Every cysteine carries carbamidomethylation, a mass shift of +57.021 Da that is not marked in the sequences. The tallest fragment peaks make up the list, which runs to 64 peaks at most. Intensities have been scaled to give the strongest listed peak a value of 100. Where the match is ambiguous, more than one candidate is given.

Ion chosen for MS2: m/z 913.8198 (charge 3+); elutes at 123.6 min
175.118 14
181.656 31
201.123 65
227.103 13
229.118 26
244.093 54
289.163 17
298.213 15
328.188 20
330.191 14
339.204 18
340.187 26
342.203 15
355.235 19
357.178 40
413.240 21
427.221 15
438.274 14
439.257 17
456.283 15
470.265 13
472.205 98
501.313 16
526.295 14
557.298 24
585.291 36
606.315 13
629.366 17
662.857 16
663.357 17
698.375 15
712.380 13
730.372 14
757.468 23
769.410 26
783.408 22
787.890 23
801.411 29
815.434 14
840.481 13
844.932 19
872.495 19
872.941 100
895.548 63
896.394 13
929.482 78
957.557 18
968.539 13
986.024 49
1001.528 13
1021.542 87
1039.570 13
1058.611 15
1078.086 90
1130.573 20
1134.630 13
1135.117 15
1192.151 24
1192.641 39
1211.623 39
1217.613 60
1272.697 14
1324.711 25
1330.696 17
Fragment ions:
175.118: y1
201.123: a2
229.118: b2
244.093: int(QD)
289.163: y2
298.213: int(IIA)
342.203: int(DII)
355.235: int(AILG)
357.178: b3
413.240: int(DIIA)
470.265: int(LQDI)
472.205: b4
501.313: y4
557.298: a5
585.291: b5
698.375: b6
730.372: y12(2+)
757.468: y6
769.410: b7
787.890: y13(2+)
872.495: y7
872.941: y15(2+)
929.482: y16(2+)
986.024: y17(2+)
1001.528: y8
1021.542: y18(2+)
1078.086: y19(2+)
1130.573: y9
1134.630: y20(2+)
1192.151: y21(2+)
1217.613: y10
1330.696: y11
Best candidate: DLQDIIAILGIDELSEEDKQLVNR
P(correct): 99%
Mods: none
Bond coverage: 19 of 23
Taxon: Mycobacterium tuberculosis
Measured neutral mass: 2738.438 Da
Stretches of unproven order: D1-L2, G10-I11, K19-Q20, L21-V22

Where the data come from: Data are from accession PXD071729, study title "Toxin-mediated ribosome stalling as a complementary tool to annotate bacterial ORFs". The sample was sourced from Mycobacterium tuberculosis H37Rv. Digestion was done with trypsin. Which instrument? Orbitrap Eclipse.